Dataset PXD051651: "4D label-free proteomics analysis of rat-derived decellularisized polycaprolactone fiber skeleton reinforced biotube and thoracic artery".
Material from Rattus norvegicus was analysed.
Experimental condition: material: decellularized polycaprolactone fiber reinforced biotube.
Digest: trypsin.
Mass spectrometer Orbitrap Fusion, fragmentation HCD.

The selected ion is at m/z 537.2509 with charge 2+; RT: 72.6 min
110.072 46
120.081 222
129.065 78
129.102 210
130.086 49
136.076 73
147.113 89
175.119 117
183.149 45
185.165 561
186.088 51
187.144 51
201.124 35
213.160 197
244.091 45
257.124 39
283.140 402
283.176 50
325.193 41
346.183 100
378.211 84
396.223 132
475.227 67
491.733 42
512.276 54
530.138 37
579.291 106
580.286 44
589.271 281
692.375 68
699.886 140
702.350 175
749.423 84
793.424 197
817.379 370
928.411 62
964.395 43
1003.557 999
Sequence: AGQDLNEGNR
Conf.: 99%
Runners-up: none
Mods: none
Elemental formula: C41H68N16O18
Monoisotopic mass: 1072.4897 Da
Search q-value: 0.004
Neutral mass: 1072.487 Da
Ion assignments:
  817.379 y7
  589.271 y5
  702.350 y6
  175.119 y1
  346.183 y3
  129.065 b2
  475.227 y4
  928.411 y8-NH3
  257.124 b3